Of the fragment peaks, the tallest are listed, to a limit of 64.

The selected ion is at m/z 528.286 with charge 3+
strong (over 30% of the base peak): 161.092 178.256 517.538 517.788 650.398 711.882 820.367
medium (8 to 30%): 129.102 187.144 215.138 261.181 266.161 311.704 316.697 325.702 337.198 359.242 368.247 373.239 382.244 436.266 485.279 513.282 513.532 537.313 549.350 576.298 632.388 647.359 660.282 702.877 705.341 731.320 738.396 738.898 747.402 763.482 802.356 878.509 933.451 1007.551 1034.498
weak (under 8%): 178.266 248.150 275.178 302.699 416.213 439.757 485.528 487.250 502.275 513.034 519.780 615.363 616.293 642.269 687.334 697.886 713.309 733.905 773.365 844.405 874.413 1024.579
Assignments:
161.09,y2 +AA
576.30,y6
705.34,y7 +E
820.37,y8 +D
933.45,y9 +I
1034.50,y10 +T
266.16,b2 +HK
337.20,b3 +A
436.27,b4 +V
549.35,b5 +L
275.18,b5++
650.40,b6 +T
325.70,b6++
763.48,b7 +I
382.24,b7++
878.51,b8 +D
439.76,b8++
1007.55,b9 +E
647.36,b12++ +KGT
711.88,b13++ +E
747.40,b14++ +A
687.33,y7-H2O
802.36,y8-H2O
248.15,b2-H2O
632.39,b6-H2O
316.70,b6-H2O++
373.24,b7-H2O++
702.88,b13-H2O++
738.40,b14-H2O++
187.14,int LT-CO
215.14,int LT
416.21,int EKGT
738.90,b14-H2O++ M+1
Putative peptide: HKAVLTIDEKGTEAA
Estimated confidence: very high
Intensity explained: 52%; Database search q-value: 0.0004; Order not fixed by the main ion series: H1-K2, K10-T12

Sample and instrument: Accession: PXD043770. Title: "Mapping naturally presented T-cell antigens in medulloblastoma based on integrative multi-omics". Origin (species): Homo sapiens. Sample details: material: brain tumor tissue; clinical group: medulloblastoma; extract: HLA class II immunoprecipitation (Tü39 and L243). The peptides went into the measurement without being digested by a protease. MS2 spectra: HCD, acquired on Orbitrap Fusion Lumos.